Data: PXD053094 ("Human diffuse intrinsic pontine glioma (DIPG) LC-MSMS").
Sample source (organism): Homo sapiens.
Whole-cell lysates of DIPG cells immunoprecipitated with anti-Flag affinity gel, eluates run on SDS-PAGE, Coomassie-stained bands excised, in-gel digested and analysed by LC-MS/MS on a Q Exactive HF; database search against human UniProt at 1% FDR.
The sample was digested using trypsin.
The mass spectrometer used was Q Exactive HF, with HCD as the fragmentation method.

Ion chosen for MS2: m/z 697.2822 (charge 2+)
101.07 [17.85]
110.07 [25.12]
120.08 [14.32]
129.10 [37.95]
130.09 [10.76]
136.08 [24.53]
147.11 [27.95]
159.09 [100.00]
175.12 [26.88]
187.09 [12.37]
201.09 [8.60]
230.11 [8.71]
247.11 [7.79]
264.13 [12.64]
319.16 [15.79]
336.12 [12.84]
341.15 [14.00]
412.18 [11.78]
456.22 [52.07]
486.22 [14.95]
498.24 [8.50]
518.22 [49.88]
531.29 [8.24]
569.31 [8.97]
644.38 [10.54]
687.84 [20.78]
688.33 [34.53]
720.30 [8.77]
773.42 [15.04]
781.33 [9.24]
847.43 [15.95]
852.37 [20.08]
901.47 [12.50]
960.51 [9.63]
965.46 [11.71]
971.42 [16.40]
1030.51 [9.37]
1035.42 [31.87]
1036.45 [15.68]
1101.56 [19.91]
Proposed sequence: DGWPAM[Oxidation]C[Trioxidation]IHGDK
Conf.: 90%
Other contenders: n/a
Mods: oxidation on M6 and trioxidation on C7; Elemental formula: C57H84N16O21S2; Theoretical neutral mass: 1392.5438 Da; Share of listed intensity explained: 50%; Organism: Homo sapiens; Precursor neutral mass: 1392.550 Da; Order taken from the database: D1-W3, P4-M6, G10-D11
Fragment assignments:
y1	147.11
y3	319.16
y4	456.22
y5	569.31
y6	720.30
y9	1035.42
y9²⁺	518.22
y1-H2O	129.10
y1-NH3	130.09
y9-CH4SO	971.42
y9-CH4SO²⁺	486.22
imm. H	110.07
imm. W	159.09